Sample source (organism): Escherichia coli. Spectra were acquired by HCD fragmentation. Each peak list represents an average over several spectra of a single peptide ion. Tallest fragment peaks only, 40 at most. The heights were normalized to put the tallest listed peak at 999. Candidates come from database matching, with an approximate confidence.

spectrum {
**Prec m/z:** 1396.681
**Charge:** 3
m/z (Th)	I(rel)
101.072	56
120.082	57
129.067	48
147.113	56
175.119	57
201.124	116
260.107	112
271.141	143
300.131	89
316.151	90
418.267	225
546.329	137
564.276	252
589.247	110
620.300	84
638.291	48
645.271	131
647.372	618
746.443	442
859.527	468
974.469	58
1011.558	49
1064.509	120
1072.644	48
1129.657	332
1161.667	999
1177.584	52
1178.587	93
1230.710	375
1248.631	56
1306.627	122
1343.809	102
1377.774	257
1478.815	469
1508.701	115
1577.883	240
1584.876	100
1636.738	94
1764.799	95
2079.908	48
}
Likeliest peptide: VTGDTDQPIHIESDQQSLDMQ(+0.98)GN(+0.98)VVTFTGNVIVTQGTIK (0.70) / VTGDTDQPIHIESDQQ(+0.98)SLDMQGN(+0.98)VVTFTGNVIVTQGTIK (0.20) / VTGDTDQPIHIESDQ(+0.98)QSLDMQGN(+0.98)VVTFTGNVIVTQGTIK (0.05)
The doubt is over which residue is modified.
Protein's organism: Escherichia coli
Peaks accounted for (best match): Q immonium (101.072) | F immonium (120.082) | y1 (147.113) | b2 (201.124) | internal GNV (271.141) | internal SLD (316.151) | y4 (418.267) | y5 (546.329) | b6 (589.247) | y6 (647.372) | y7 (746.443) | y8 (859.527) | b18-NH3(2+) (974.469) | b10 (1064.509) | y10 (1072.644) | y11 (1129.657) | b11 (1177.584) | y12 (1230.710) | b12 (1306.627) | y13 (1377.774) | y14 (1478.815) | b14 (1508.701) | y15 (1577.883) | b15 (1636.738) | b16 (1764.799)